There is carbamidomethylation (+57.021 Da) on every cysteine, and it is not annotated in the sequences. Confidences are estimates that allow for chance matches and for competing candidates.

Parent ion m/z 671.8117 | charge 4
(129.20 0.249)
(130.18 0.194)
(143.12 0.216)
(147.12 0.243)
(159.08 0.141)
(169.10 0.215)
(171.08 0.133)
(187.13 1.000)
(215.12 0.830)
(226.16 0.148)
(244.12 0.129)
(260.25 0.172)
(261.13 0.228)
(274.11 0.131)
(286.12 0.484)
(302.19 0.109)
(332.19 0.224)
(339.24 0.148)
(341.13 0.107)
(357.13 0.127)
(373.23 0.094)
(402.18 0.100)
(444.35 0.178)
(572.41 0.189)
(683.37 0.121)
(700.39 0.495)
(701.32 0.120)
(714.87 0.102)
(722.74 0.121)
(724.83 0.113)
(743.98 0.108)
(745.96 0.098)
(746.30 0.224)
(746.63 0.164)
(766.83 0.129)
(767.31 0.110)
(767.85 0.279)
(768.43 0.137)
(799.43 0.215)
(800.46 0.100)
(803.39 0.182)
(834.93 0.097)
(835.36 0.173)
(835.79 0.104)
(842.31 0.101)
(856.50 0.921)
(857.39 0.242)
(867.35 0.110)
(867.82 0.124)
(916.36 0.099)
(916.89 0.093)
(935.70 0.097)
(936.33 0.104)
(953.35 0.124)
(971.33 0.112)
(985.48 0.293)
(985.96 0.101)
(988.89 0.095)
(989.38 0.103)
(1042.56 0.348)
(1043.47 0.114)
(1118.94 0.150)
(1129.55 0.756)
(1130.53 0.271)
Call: VDAVASM[+15.9949]VYHNYM[+15.9949]RPDGEWVANK, probability 99%
Error: +0.7 ppm | Bond coverage: 10 of 22 | Precursor neutral mass: 2683.218 Da | Stretches of unproven order: V1-D2, V4-A5, S6-Y9, H10-R14, P15-D16, E18-V20
Fragment assignments: 147.12 y1, 159.08 imm W, 187.13 a2, 215.12 b2, 244.12 y2-NH3, 261.13 y2, 286.12 b3, 332.19 y3, 402.18 y7^2, 743.98 y18^3, 746.30 y6, 803.39 y7, 835.36 b14^2, 867.35 y14^2

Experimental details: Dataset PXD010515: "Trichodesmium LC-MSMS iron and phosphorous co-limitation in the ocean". Sample species: Trichodesmium erythraeum IMS101. Experimental condition: strain: IMS101. Cleaved with trypsin. Mass spectrometer used: Orbitrap Fusion. Fragments were measured at unit resolution, so match them within 0.5 m/z.